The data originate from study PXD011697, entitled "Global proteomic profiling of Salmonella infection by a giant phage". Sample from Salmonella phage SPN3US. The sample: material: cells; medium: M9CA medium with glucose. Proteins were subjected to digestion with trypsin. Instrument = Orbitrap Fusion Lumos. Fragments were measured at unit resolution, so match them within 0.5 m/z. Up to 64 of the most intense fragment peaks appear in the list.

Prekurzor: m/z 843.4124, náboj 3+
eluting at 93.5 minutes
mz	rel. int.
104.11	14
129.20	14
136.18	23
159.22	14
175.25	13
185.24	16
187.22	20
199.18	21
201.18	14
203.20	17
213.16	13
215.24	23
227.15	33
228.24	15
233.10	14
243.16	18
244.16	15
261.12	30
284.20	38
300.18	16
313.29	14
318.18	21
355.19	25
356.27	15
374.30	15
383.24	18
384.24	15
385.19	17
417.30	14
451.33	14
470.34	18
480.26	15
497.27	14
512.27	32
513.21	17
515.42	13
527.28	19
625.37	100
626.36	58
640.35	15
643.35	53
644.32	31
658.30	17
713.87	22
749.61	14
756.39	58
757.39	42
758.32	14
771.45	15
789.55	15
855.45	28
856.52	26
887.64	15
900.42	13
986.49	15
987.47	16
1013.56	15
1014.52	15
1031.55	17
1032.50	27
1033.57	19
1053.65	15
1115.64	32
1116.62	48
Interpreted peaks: 104.11: imm(M), 203.20: b2, 243.16: y2-NH3, 300.18: b3-H2O, 313.29: y6^2, 318.18: b3, 374.30: y3, 417.30: b4, 625.37: y6, 658.30: b7-H2O or b13^2, 749.61: y14^2, 756.39: y7, 771.45: b8-H2O, 789.55: b8, 855.45: y8, 900.42: b9-H2O, 986.49: y9, 1013.56: b10-H2O, 1031.55: b10, 1115.64: y10
Putative peptide: TTDVTGTIELPEGVEMVMPGD(-18.01)NIK (prob. 35%)